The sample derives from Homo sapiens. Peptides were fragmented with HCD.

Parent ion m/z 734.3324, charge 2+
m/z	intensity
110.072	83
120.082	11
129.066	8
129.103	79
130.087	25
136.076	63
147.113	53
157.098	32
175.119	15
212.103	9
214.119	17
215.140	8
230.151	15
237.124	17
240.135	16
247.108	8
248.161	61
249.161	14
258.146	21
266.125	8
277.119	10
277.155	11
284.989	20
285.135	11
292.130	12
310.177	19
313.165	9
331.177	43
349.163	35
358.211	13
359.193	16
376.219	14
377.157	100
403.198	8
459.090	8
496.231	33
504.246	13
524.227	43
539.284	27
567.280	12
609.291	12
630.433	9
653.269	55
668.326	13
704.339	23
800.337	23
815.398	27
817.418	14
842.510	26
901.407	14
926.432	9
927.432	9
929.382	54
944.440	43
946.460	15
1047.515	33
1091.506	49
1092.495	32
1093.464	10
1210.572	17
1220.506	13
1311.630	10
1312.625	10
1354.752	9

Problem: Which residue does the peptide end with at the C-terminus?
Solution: K = lysine.

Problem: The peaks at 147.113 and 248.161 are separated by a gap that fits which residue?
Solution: The observed gap, 101.048, agrees with the residue mass of threonine (T), 101.048.

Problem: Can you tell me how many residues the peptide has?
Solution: Number of residues: 11.

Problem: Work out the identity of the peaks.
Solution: 147.113 (y1 +K), 248.161 (y2 +T), 376.219 (y3 +Q), 539.284 (y4 +Y), 668.326 (y5 +E), 815.398 (y6 +F), 944.440 (y7 +E), 1091.506 (y8 +F), 377.157 (b3 +(-17.03)-QQH), 524.227 (b4 +F), 653.269 (b5 +E), 800.337 (b6 +F), 929.382 (b7 +E), 1220.506 (b9 +YQ), 129.103 (y1-H2O), 130.087 (y1-NH3), 230.151 (y2-H2O), 358.211 (y3-H2O), 359.193 (y3-NH3), 926.432 (y7-H2O), 212.103 (a2), 349.163 (a3), 496.231 (a4), 266.125 (QH internal), 277.119 (FE internal), 285.135 (HF internal), 292.130 (YQ internal), 110.072 (imm(H)), 120.082 (imm(F)), 136.076 (imm(Y)), 927.432 (y7-H2O isotope)

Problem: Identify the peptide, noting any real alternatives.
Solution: (-17.03)-QQHFEFEYQTK
Estimated confidence: 99%

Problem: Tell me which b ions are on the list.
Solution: b3, b4, b5, b6, b7 and b9.

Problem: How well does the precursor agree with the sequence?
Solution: The error is +2.5 ppm relative to the theoretical m/z of 734.3306.

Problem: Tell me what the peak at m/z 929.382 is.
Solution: That peak, m/z 929.382, is b7: the first 7 residues (QQHFEFE), charge 1+.

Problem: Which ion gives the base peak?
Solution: The annotation at m/z 377.157 is b3, which stands for the first 3 residues (QQH), charge 1+.